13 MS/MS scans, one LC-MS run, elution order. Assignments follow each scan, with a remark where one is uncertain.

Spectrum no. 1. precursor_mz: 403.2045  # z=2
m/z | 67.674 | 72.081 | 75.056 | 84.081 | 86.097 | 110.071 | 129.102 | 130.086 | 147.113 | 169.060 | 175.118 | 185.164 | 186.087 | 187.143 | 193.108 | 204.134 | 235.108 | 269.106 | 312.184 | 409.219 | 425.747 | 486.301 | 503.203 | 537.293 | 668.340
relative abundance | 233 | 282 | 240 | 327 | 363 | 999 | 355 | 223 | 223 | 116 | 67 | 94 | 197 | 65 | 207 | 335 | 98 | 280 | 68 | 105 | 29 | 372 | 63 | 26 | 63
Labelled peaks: 147.113 is y1, 204.134 is y2, 537.293 is y5, 668.340 is y6, 269.106 is b2, 503.203 is b4, 129.102 is y1-H2O, 130.086 is y1-NH3, 235.108 is internal SF, 72.081 is V immonium, 84.081 is K-NH3 immonium, 110.071 is H immonium
Possible sequences:
  HMSFVGK - 99%
Theoretical neutral mass: 804.3952 Da
Mass error: -1.0 ppm
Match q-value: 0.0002

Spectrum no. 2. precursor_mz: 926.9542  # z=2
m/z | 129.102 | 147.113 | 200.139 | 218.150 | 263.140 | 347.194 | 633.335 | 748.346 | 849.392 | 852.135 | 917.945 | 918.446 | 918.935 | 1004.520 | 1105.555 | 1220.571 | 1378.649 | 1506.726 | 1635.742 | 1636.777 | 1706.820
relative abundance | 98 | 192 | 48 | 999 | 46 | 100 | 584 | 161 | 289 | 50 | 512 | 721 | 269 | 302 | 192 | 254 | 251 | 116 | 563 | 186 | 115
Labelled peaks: 147.113 is y1, 218.150 is y2, 347.194 is y3, 748.346 is y7, 849.392 is y8, 1220.571 is y12, 263.140 is b2, 633.335 is b5, 1004.520 is b9, 1105.555 is b10, 1378.649 is b13, 1506.726 is b14, 1635.742 is b15, 1706.820 is b16, 129.102 is y1-H2O, 200.139 is y2-H2O, 917.945 is parent-H2O++, 918.446 is parent-NH3++
Possible sequences:
  VYVRDGSNITGSEQEAK - 99%
Theoretical neutral mass: 1851.8963 Da
Mass error: -1.3 ppm
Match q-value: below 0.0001

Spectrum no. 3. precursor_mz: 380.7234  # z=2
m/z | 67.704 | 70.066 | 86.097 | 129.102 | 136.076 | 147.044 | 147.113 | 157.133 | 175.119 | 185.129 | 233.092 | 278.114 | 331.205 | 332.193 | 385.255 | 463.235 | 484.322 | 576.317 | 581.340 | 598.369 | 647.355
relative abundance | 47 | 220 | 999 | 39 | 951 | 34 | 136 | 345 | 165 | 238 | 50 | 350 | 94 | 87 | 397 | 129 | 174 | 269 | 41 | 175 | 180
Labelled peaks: 147.113 is y1, 332.193 is y3, 463.235 is y4, 576.317 is y5, 647.355 is y6, 185.129 is b2, 129.102 is y1-H2O, 157.133 is a2, 86.097 is L/I immonium
Possible sequences:
  LALMGQK - 98%
Theoretical neutral mass: 759.4313 Da
Mass error: +1.2 ppm
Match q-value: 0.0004

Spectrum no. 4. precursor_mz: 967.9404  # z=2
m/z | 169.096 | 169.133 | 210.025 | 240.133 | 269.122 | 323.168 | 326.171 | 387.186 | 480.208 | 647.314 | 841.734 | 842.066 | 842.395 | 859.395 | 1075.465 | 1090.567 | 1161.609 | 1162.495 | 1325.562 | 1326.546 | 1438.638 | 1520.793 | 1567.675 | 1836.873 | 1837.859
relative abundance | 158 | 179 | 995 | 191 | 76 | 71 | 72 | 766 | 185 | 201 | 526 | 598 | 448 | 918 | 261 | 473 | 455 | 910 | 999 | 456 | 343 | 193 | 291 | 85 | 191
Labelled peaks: 647.314 is y5, 859.395 is y7, 1075.465 is y9, 1162.495 is y10, 1325.562 is y11, 1438.638 is y12, 1567.675 is y13, 269.122 is b3, 480.208 is b5-NH3, 842.395 is b8-H2O, 326.171 is internal PVE
Possible sequences:
  NGPVELYSSEPDGQWEK - 99%
Theoretical neutral mass: 1933.8694 Da
Mass error: -1.6 ppm
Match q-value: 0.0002

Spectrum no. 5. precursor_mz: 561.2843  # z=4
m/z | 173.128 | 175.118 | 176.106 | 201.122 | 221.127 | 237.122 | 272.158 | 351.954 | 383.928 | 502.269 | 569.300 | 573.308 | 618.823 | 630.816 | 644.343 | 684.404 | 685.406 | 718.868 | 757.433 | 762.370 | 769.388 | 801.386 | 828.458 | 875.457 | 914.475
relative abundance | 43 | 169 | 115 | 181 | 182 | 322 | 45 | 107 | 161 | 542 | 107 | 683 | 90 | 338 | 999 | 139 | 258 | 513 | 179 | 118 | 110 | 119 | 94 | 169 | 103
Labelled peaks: 175.118 is y1, 502.269 is y4, 573.308 is y5, 644.343 is y6, 757.433 is y7, 828.458 is y8, 801.386 is b8, 914.475 is b9, 237.122 is a2
Possible sequences:
  TYSVHAAALEADGQALAAAQQR - 90%
Theoretical neutral mass: 2241.1138 Da
Mass error: -2.5 ppm
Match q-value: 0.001

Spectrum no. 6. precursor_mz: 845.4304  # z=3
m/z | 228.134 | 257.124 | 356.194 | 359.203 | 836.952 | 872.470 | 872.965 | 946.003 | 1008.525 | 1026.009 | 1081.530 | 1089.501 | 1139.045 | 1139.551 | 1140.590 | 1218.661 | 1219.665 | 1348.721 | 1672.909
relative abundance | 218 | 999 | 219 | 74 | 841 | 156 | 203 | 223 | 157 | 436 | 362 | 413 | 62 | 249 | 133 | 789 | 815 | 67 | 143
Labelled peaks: 1348.721 is y12, 1672.909 is y15, 836.952 is y15++, 872.470 is y16++, 946.003 is y17++, 1026.009 is y18++, 257.124 is b3, 356.194 is b4, 1081.530 is y19-NH3++, 228.134 is internal QV, 872.965 is y16++ M+1
Possible sequences:
  GAQVQC(cam)FAPNIAQMHVINHLTGK - 90%
Theoretical neutral mass: 2533.2682 Da
Mass error: +0.5 ppm
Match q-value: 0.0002

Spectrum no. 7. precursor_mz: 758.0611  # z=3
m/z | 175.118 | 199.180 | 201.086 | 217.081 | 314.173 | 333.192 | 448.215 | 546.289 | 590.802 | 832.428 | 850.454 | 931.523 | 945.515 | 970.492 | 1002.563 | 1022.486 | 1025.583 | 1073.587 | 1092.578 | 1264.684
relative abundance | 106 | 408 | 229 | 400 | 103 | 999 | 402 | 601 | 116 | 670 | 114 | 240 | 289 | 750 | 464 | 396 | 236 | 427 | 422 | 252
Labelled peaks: 333.192 is y2, 448.215 is y3, 832.428 is y6, 945.515 is y7, 1092.578 is y8, 1264.684 is y10, 850.454 is y15++, 217.081 is b2, 590.802 is b12++, 970.492 is b18++
Possible sequences:
  TDLDKGAHGITAFIVERDWK - 90%
Theoretical neutral mass: 2271.1648 Da
Mass error: -1.5 ppm
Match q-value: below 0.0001
Probable second peptide in the scan: AELEAAEQALTLTR/2 at m/z 758.40, with 175.118 is y1, 201.086 is b2, 314.173 is b3, 931.523 is y8, 1002.563 is y9, 1073.587 is y10

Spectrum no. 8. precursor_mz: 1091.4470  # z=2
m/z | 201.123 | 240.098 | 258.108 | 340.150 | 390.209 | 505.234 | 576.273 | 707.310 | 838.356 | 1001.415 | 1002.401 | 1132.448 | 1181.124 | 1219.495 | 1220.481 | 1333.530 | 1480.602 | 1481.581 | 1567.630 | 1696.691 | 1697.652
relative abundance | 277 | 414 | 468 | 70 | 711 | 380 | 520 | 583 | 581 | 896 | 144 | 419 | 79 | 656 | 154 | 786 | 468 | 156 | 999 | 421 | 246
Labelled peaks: 390.209 is y4, 505.234 is y5, 576.273 is y6, 707.310 is y7, 838.356 is y8, 1001.415 is y9, 1132.448 is y10, 1219.495 is y11, 1333.530 is y12, 1480.602 is y13, 1567.630 is y14, 1696.691 is y15, 340.150 is b3-H2O, 201.123 is a2, 240.098 is internal EQ-H2O, 258.108 is internal EQ
Possible sequences:
  EVEQESFNSMYMMADSGAR - 99%
Theoretical neutral mass: 2180.8813 Da
Mass error: -0.8 ppm
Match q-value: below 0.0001

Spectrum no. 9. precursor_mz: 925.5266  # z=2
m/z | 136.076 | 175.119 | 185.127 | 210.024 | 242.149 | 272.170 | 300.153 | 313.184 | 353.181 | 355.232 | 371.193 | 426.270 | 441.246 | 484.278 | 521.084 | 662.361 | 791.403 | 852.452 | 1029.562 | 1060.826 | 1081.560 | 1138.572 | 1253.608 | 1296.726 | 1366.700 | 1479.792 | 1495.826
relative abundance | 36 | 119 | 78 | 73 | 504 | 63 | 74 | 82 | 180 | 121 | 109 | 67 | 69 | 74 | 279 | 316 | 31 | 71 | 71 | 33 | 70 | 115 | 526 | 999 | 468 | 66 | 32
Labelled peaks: 175.119 is y1, 1029.562 is y9, 1296.726 is y12, 1495.826 is y14, 242.149 is b2, 355.232 is b3, 426.270 is b4, 185.127 is internal IA, 313.184 is internal QIA, 441.246 is internal QIAQ
Possible sequences:
  LQIAQPAVTAQIQALER - 90%
Theoretical neutral mass: 1849.0421 Da
Mass error: -1.9 ppm
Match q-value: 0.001

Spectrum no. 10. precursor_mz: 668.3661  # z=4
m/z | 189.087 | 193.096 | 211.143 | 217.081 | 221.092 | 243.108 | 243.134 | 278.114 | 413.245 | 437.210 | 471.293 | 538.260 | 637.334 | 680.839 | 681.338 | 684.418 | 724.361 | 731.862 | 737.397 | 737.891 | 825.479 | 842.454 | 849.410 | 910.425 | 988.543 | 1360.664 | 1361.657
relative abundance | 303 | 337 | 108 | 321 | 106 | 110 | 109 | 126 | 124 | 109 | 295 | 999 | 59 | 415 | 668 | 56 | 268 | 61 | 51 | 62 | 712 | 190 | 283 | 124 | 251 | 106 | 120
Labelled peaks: 471.293 is y4, 825.479 is y7, 413.245 is y7++, 988.543 is y8, 1360.664 is y11, 680.839 is y11++, 737.397 is y12++, 842.454 is y14++, 217.081 is b2, 189.087 is a2, 211.143 is internal PL, 243.134 is internal EL, 681.338 is y11++ M+1, 1361.657 is y11 M+1
Possible sequences:
  SELTKIEVSPLLDAWYPEKPINK - 90%
Theoretical neutral mass: 2669.4316 Da
Mass error: +1.4 ppm
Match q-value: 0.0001

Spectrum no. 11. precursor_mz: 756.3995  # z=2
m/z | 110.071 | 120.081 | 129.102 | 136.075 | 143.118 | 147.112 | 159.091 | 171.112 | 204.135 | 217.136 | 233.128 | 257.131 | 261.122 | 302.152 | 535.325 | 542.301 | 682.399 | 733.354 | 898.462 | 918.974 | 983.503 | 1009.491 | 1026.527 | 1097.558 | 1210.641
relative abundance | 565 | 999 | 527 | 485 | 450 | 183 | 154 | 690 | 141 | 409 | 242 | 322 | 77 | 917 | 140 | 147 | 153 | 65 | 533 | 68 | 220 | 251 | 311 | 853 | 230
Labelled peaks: 147.112 is y1, 535.325 is y5, 898.462 is y8, 1026.527 is y9, 1097.558 is y10, 1210.641 is y11, 171.112 is b2, 302.152 is b3, 129.102 is y1-H2O, 1009.491 is y9-NH3, 143.118 is a2, 120.081 is F immonium
Possible sequences:
  AVMLAQSEFGAFLK - 99%
Theoretical neutral mass: 1510.7854 Da
Mass error: -0.6 ppm
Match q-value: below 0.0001

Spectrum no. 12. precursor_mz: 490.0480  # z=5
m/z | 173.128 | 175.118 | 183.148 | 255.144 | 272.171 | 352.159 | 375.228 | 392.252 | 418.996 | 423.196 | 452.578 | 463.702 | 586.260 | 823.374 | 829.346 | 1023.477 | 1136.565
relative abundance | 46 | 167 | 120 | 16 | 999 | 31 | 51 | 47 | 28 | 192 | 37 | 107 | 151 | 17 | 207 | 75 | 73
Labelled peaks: 175.118 is y1, 272.171 is y2, 352.159 is b3, 423.196 is b4, 586.260 is b5, 829.346 is b8, 463.702 is b9++, 255.144 is y2-NH3
Possible sequences:
  HVDAYAGDPILSLMETFKADPR - 90%
Theoretical neutral mass: 2445.1998 Da
Mass error: +1.5 ppm
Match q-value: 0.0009

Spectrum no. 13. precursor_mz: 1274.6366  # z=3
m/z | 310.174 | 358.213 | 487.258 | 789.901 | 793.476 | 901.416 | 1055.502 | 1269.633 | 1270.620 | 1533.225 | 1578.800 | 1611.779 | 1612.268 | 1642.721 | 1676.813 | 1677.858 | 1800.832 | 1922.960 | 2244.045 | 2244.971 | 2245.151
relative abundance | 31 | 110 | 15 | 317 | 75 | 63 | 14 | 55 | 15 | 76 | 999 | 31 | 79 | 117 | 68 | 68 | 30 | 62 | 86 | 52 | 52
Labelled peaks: 310.174 is y2, 793.476 is y6, 1578.800 is y13, 789.901 is y13++, 1677.858 is y14, 1922.960 is y17, 1611.779 is y29++, 358.213 is b3, 1800.832 is b16, 2244.045 is b21, 487.258 is internal LMLE, 1612.268 is y29++ M+1
Possible sequences:
  ILMLEGTPDMRADDLEVGSTVPEMIEADLKLEYK - 60%
  other - 40%

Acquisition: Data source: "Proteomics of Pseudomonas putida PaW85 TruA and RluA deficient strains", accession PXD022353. The sample under study is from Pseudomonas putida KT2440. Proteolysis was carried out with trypsin. The instrument in this experiment was LTQ Orbitrap XL.